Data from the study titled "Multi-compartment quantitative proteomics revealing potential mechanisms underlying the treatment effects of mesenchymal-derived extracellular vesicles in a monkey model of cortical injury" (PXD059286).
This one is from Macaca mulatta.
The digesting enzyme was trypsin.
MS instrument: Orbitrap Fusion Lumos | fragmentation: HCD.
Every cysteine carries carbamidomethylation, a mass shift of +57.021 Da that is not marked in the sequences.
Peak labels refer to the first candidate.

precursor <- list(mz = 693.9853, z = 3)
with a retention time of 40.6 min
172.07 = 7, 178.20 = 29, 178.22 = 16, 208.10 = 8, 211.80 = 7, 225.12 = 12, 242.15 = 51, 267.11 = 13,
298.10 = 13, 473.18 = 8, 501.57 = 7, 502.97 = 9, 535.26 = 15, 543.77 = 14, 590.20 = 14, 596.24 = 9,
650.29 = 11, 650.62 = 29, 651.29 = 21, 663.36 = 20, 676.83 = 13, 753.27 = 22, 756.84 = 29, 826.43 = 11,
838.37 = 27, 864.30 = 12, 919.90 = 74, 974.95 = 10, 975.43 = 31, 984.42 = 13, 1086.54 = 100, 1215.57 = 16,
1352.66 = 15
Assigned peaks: y4 535.26 | y5 +K 663.36 | y6 +Y 826.43 | y8 +PY 1086.54 | y8++ 543.77 | y9 +E 1215.57 | y10 +H 1352.66 | y10++ 676.83 | y11++ +C 756.84 | y12++ +Y 838.37 | y13++ +Y 919.90 | b2 +IQ 242.15 | y14-NH3++ 975.43 | b2-NH3 225.12 | int HE 267.11 | int CH 298.10 | int YCHE 590.20
Rank 1: IQYYCHEPYYKMQTR
Match probability: 99%
PTMs: only the fixed ones
Theoretical neutral mass: 2078.9343 Da
Share of listed intensity explained: 68%
Bonds covered: 9 of 14
Taxon: Macaca mulatta
Observed mass: 2078.934 Da
Residues the ladder does not order: I1-Q2, P8-Y9, M12-R15